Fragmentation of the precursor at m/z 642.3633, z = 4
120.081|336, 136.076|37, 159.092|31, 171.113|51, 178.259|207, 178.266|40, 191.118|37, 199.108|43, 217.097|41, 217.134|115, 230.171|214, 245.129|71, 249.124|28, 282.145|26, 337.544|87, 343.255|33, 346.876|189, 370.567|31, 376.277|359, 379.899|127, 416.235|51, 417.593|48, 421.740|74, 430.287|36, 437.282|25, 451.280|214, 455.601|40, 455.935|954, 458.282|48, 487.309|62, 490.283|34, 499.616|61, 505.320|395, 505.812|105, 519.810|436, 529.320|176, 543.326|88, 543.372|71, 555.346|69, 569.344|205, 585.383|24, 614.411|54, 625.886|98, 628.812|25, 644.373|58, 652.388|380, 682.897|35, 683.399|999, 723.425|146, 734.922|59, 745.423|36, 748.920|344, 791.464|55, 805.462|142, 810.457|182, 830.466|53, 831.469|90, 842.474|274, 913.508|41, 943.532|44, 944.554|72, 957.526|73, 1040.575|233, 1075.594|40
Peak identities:
120.08,F immonium
230.17,cleaved tag
346.88,b5³⁺
376.28,y1
379.90,b6³⁺
416.24,b2
417.59,b7³⁺
451.28,b4²⁺
455.94,b8³⁺
487.31,y2-H2O
499.62,b9³⁺
505.32,y2
519.81,b5²⁺
569.34,b6²⁺
625.89,b7²⁺
652.39,y3
683.40,b8²⁺
723.43,y4
748.92,b9²⁺
805.46,b10²⁺
810.46,y5
913.51,b12-H2O²⁺
957.53,y6
Sequence: (+229.16)-ADK(+229.16)QHVLDMLFSAFEK(+229.16)
P(correct): 99%
Modifications: a TMT 6/10/11-plex tag on the N-terminus, a TMT 6/10/11-plex tag on K3 and a TMT 6/10/11-plex tag on K16 | Monoisotopic mass: 2565.4234 Da | Precursor mass error: +0.3 ppm | Bond coverage: 13 of 15 | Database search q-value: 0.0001 | Stretches of unproven order: A1-D2, K3-Q4

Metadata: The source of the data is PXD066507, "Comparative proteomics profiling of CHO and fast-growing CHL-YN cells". The sample was taken from Cricetulus griseus. The sample: tmt channels: CHO-K1-IgG cells, CHL-YN-IgG cells, lung tissue (triplicates); fraction: 24. Peptides were produced with trypsin as the protease. Spectra from Orbitrap Fusion Lumos, fragmentation method HCD.